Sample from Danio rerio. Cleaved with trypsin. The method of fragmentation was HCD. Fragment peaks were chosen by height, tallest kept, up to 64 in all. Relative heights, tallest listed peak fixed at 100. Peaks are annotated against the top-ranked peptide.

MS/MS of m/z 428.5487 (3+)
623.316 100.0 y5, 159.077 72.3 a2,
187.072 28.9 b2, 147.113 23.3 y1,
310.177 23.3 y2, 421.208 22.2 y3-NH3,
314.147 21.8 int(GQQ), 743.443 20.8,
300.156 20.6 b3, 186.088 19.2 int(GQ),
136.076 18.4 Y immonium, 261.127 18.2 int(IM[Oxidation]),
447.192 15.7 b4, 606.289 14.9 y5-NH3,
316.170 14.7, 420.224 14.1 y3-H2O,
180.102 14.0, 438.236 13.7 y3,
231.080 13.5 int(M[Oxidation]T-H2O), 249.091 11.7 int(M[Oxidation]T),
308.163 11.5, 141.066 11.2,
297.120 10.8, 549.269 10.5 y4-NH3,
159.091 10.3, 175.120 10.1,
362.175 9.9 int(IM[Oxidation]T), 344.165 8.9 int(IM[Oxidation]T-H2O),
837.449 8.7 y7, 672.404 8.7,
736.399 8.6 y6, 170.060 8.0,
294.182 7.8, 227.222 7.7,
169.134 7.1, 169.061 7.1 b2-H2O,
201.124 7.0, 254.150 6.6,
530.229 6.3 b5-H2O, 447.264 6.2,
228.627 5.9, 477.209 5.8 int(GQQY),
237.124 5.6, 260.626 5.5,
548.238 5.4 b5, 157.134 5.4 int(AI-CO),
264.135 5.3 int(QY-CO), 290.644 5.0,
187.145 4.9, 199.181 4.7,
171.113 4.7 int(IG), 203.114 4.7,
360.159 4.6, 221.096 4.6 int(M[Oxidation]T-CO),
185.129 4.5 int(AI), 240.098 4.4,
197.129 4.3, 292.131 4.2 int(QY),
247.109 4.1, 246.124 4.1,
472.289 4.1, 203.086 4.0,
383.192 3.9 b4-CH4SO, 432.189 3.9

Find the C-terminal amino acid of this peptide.
Lysine, symbol K.

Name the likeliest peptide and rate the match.
DAIM[Oxidation]TIGQQYK (confidence 99%)